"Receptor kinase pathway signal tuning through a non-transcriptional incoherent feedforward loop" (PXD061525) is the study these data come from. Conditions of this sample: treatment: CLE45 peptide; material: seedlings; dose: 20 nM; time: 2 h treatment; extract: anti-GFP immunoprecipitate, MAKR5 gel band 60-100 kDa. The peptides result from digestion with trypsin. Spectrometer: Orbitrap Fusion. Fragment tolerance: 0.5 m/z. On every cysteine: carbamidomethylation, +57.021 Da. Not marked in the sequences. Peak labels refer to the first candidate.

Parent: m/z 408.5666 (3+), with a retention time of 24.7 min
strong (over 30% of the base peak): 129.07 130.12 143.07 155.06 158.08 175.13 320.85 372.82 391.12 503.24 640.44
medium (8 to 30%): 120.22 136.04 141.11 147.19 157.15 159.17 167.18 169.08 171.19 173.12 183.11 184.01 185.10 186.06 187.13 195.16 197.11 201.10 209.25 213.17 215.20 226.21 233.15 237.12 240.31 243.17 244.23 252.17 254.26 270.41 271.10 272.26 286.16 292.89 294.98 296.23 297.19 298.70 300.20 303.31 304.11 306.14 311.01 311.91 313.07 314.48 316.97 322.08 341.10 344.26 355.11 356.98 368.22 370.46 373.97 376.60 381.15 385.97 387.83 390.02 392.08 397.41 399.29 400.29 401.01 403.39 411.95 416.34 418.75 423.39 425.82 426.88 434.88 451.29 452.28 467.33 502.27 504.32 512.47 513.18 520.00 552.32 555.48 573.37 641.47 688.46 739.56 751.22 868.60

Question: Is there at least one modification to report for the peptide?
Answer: The answer is no.

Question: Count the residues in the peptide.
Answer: It has 11 residues.

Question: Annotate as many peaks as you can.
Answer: {"175.13": "y1", "320.85": "y5^2", "503.24": "y4", "158.08": "a2", "640.44": "y5", "739.56": "y6", "434.88": "y7^2", "370.46": "y6^2", "520.00": "y9^2", "868.60": "y7", "504.32": "y4 iso1", "641.47": "y5 iso1", "303.31": "y2", "555.48": "y10^2", "416.34": "y3", "186.06": "b2", "243.17": "b3 or b5^2", "292.89": "b6^2"}

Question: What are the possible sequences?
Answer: NAGLEVHSLKR (0.99)

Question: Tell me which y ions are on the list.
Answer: y1, y2, y3, y4, y5, y6, y7, y9 and y10.

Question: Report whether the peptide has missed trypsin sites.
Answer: Total missed: 1 (after K10).